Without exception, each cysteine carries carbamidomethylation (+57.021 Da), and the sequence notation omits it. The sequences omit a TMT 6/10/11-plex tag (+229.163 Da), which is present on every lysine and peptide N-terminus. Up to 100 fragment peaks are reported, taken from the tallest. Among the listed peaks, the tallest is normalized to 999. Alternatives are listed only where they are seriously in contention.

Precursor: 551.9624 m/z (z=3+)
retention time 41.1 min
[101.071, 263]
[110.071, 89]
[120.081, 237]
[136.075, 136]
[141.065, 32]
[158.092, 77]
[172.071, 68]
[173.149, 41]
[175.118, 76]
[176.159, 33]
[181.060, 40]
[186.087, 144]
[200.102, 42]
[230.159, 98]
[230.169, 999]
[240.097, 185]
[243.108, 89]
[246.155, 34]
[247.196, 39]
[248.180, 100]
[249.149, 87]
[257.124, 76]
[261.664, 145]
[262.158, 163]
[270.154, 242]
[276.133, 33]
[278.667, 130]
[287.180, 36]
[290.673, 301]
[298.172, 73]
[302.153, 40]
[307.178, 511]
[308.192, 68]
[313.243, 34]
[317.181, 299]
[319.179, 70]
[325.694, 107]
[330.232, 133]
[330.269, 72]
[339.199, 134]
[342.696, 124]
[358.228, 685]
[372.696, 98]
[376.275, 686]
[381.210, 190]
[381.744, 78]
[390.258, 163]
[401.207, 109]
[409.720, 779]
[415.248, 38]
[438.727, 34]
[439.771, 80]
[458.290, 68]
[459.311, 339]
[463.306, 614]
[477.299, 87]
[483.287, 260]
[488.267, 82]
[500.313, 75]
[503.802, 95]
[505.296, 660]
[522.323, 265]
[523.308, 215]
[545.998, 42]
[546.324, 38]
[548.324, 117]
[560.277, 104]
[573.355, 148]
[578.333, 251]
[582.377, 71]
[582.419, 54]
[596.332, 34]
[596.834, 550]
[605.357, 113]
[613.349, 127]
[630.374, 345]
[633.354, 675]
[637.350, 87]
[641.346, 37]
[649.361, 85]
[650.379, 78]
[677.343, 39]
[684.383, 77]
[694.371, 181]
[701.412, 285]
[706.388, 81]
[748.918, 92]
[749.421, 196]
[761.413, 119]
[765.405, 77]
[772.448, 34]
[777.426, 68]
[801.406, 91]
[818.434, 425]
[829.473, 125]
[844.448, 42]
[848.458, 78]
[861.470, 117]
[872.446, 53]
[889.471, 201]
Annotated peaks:
  376.275 y1
  523.308 y2
  262.158 y2++
  637.350 y3
  319.179 y3++
  694.371 y4
  765.405 y5
  358.228 b1
  505.296 b2
  633.354 b3
  761.413 b4
  818.434 b5
  889.471 b6
  459.311 y2-CH4SO
  230.159 y2-CH4SO++
  573.355 y3-CH4SO
  287.180 y3-CH4SO++
  630.374 y4-CH4SO
  677.343 y4-NH3
  701.412 y5-CH4SO
  772.448 y6-CH4SO
  829.473 y7-CH4SO
  438.727 y7-NH3++
  488.267 b2-NH3
  801.406 b5-NH3
  872.446 b6-NH3
  330.232 a1
  477.299 a2
  605.357 a3
  861.470 a6
  200.102 int(GAA)
  243.108 int(AGN)
  257.124 int(QGA)
  101.071 imm Q
  120.081 imm F
  230.169 cleaved tag
Top candidate: QFQQGAAGNM[Oxidation]K
Confidence: 99%
Mods: oxidation on M10 | Molecular formula: C65[13C]8H118N18[15N]2O21S | Theoretical neutral mass: 1652.8710 Da | Mass error: -3.4 ppm | Share of listed intensity explained: 48% | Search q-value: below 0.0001 | Neutral mass: 1652.865 Da | Stretches of unproven order: none

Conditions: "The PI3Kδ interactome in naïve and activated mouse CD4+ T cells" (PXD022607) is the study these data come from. The sample is from Mus musculus. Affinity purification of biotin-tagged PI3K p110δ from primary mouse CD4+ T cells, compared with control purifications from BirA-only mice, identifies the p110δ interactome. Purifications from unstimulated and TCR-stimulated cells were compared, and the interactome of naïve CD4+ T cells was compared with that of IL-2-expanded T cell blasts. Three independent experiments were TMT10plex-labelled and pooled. Streptavidin pull-down of p110δ-AviTag or control from lysates; in-gel trypsin digestion; TMT10plex labelling; high-pH reversed-phase fractionation; nLC-MS/MS on Q Exactive Plus with HCD. Conditions of this sample: material: CD4+ T cell blasts; extract: streptavidin affinity purification; mixed: p110δ-AviTag vs control pull-down, unstimulated vs TCR-stimulated. Digestion was done with trypsin. Data were collected with HCD fragmentation on Q Exactive Plus.